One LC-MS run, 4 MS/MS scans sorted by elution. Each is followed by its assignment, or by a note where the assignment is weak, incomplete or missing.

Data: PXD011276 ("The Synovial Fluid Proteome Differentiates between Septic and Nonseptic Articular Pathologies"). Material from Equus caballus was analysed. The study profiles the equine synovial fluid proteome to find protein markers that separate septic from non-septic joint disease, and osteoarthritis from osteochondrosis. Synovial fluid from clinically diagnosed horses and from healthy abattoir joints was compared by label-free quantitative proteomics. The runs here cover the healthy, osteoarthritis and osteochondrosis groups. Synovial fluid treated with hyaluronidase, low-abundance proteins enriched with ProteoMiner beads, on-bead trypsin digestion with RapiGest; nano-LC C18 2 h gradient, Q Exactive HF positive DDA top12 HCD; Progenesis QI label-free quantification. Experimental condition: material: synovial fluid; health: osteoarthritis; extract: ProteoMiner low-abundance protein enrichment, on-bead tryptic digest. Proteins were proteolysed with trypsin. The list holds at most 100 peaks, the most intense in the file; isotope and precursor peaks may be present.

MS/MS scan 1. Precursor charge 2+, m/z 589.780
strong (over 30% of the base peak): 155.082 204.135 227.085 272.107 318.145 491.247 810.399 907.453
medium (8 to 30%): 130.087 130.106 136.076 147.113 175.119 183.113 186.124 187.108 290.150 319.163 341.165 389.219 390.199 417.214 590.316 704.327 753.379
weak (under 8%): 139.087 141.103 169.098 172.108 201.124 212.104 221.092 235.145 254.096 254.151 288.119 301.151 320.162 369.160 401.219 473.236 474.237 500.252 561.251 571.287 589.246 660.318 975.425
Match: C(+39.99)KPGYVTADGK
Confidence in the match: likely
Annotation: y1 = 147.113 | y2 = 204.135 | y3 = 319.163 | y4 = 390.199 | y5 = 491.247 | y7 = 753.379 | y8 = 810.399 | y9 = 907.453 | b2 = 272.107 | b3 = 369.160 | b9 = 975.425 | y1-NH3 = 130.087 | y2-H2O = 186.124 | y2-NH3 = 187.108 | y3-H2O = 301.151 | y5-H2O = 473.236 | b2-H2O = 254.096 | a3 = 341.165 | internal-PG = 155.082 | internal-VT-H2O = 183.113 | internal-VT = 201.124 | internal-GY = 221.092 | internal-TAD = 288.119 | internal-PGY = 318.145 | internal-GYV = 320.162 | internal-PGYV = 417.214 | immonium Y = 136.076

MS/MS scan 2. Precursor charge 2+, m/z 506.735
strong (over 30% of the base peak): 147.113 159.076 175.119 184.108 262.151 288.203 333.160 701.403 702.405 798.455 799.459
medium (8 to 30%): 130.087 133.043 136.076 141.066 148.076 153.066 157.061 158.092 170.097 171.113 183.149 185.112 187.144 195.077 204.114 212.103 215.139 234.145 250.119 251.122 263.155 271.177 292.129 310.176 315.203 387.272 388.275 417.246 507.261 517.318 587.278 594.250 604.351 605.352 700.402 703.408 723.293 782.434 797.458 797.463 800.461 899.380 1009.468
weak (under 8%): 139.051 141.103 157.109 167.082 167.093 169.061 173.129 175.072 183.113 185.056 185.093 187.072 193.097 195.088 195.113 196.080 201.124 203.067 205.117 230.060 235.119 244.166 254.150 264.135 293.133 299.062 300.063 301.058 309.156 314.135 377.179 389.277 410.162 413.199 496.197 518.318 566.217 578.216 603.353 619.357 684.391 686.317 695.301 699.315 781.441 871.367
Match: ISANADELR and an aluminium ion in place of three protons (+23.958 Da), position not fixed by the fragments
Confidence in the match: very likely
Annotation: y1 = 175.119 | y2 = 288.203 | y3 = 417.246 | y5^2 = 314.135 | y8 = 899.380 | b2 = 201.124 | y1-H2O = 157.109 | y1-NH3 = 158.092 | y2-NH3 = 271.177 | y6-H2O = 723.293 | b2-H2O = 183.113 | b3-H2O = 254.150 | b6-H2O = 578.216 | a2 = 173.129 | a3 = 244.166

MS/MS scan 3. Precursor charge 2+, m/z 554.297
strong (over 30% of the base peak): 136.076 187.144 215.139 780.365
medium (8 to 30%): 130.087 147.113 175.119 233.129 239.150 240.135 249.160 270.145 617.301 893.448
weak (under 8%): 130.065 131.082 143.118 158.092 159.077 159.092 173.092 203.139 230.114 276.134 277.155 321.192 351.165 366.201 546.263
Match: TLIYGNNR(+0.98)R
Confidence in the match: very likely
PTMs: citrullination on R8
Molecular formula: C47H78N16O15
Bond coverage: 4 of 8
Annotation: y1 = 175.119 | y5 = 617.301 | y6 = 780.365 | y7 = 893.448 | b2 = 215.139 | y1-NH3 = 158.092 | a2 = 187.144 | immonium Y = 136.076

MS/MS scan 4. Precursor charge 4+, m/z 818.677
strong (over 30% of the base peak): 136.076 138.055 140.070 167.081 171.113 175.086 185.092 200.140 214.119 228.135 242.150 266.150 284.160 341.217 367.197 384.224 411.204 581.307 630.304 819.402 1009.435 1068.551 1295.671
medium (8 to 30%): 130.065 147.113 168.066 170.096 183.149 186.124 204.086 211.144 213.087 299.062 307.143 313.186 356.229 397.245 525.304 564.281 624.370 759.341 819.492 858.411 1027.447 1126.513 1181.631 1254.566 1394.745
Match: ETW(+15.99)TGHIGEVQPSVLQVVNLPIVEHSVC(+57.02)K
Confidence in the match: long shot
Other possibilities: ETWTGH(+15.99)IGEVQPSVLQVVNLPIVEHSVC(+57.02)K (long shot)
These differ only in where the modification sits.
Annotation, assuming the first: y1 = 147.113 | y2 = 307.143 | y5 = 630.304 | y6 = 759.341 | y7 = 858.411 | y9 = 1068.551 | y10 = 1181.631 | y11 = 1295.671 | y12 = 1394.745 | b9 = 1027.447 | b10 = 1126.513 | b11 = 1254.566 | b2-H2O = 213.087 | b9-H2O = 1009.435 | internal-PSV-H2O = 266.150 | internal-PSV = 284.160 | internal-VVN = 313.186 | internal-VLQ = 341.217 | internal-PSVL = 397.245 | internal-PSVLQ = 525.304 | internal-PSVLQV = 624.370